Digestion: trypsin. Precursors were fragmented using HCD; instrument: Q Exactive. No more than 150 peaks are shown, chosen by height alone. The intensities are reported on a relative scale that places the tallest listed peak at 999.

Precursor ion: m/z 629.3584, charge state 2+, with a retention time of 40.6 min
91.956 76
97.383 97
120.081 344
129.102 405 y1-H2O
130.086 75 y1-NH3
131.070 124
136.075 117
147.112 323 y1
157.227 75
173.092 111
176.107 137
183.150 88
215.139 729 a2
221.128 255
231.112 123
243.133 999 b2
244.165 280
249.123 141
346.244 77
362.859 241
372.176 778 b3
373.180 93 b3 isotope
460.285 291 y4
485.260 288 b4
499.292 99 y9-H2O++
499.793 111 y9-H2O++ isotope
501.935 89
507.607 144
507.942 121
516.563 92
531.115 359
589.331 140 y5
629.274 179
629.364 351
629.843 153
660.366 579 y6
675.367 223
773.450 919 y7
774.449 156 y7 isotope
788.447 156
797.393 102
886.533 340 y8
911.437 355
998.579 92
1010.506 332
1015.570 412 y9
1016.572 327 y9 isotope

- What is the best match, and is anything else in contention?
    LEEIIAEGQKK (confidence 99%)